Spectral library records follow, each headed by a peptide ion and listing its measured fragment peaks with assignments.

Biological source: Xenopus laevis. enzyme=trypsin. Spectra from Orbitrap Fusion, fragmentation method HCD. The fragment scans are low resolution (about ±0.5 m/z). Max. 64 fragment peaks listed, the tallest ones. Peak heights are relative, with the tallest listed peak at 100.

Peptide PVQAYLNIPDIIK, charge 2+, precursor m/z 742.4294
129.07 / 10 "y1-18" | 136.09 / 10 "immonium Y" | 147.09 / 16 "y1" | 169.13 / 97 "a2" | 170.18 / 9 | 197.12 / 40 "b2" | 200.11 / 13 | 213.08 / 11 |
228.06 / 19 | 260.18 / 15 "y2" | 298.20 / 5 | 299.19 / 7 | 325.18 / 71 "b3" | 326.14 / 31 | 327.09 / 9 | 363.12 / 11 |
373.26 / 13 "y3" | 396.23 / 39 "b4" | 411.22 / 6 | 439.25 / 12 | 440.16 / 5 | 459.28 / 5 | 462.24 / 7 | 476.23 / 5 |
531.35 / 10 "a5" | 559.27 / 16 "b5" | 573.27 / 7 | 575.29 / 6 | 585.31 / 100 "y5" | 586.31 / 35 "y5+i" | 635.56 / 24 "y11-18(2+)" | 644.51 / 7 "y11(2+)" |
672.28 / 9 "b6" | 686.31 / 13 | 698.41 / 20 "y6" | 699.44 / 9 "y6+i" | 703.34 / 3 | 769.30 / 4 "b7-17" | 786.33 / 10 "b7" | 787.34 / 6 "b7+i" |
795.40 / 5 "y7-17" | 812.47 / 38 "y7" | 813.45 / 15 "y7+i" | 882.51 / 3 "b8-17" | 899.45 / 16 "b8" | 900.43 / 10 "b8+i" | 925.52 / 37 "y8" | 926.53 / 23 "y8+i" |
1088.55 / 42 "y9" | 1089.55 / 33 "y9+i" | 1090.52 / 5 | 1111.51 / 4 "b10" | 1112.55 / 3 "b10+i" | 1159.61 / 43 "y10" | 1160.58 / 38 "y10+i" | 1161.52 / 5 |
1269.75 / 3 "y11-18" | 1270.63 / 17 "y11-17" | 1271.63 / 13 "y11-17+i" | 1287.68 / 25 "y11" | 1288.64 / 24 "y11+i" | 1289.67 / 4 | 1386.79 / 6 "y12" | 1387.78 / 7
P(correct): 99%

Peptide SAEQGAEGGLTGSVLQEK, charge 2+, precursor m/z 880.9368
129.20 / 51 "y1-18" | 131.12 / 19 "a2" | 147.13 / 40 "y1" | 159.04 / 30 "b2" | 240.08 / 38 | 244.10 / 32 | 258.06 / 71 | 276.23 / 34 "y2" |
288.10 / 19 "b3" | 297.13 / 26 | 305.23 / 21 | 340.05 / 28 | 357.16 / 22 | 368.08 / 25 | 380.02 / 24 | 387.14 / 20 "y3-17" |
404.12 / 28 "y3" | 441.34 / 24 | 458.30 / 23 | 466.07 / 20 | 473.06 / 50 "b5" | 479.17 / 20 | 509.33 / 27 | 517.21 / 70 "y4" |
518.99 / 21 | 544.19 / 31 "b6" | 569.29 / 34 | 570.08 / 21 | 617.63 / 26 | 628.16 / 23 | 655.06 / 21 "b7-18" | 656.16 / 22 "b7-17" |
673.12 / 36 "b7" | 695.17 / 25 | 728.51 / 40 | 729.37 / 24 | 760.45 / 46 "y7" | 761.30 / 52 | 785.94 / 24 | 788.72 / 22 |
847.31 / 26 | 861.41 / 90 "y8" | 862.44 / 41 "y8+i" | 864.40 / 28 | 903.29 / 25 | 938.55 / 22 | 948.44 / 23 | 974.38 / 20 "y9" |
995.79 / 21 | 1031.47 / 30 "y10" | 1032.55 / 35 | 1071.59 / 19 "y11-17" | 1088.56 / 100 "y11" | 1089.38 / 54 "y11+i" | 1093.72 / 22 | 1132.79 / 23 |
1204.77 / 23 | 1217.73 / 71 "y12" | 1218.57 / 52 "y12+i" | 1288.56 / 26 "y13" | 1304.62 / 32 | 1327.66 / 20 "y14-18" | 1345.75 / 67 "y14" | 1346.67 / 55 "y14+i"
P(correct): 99%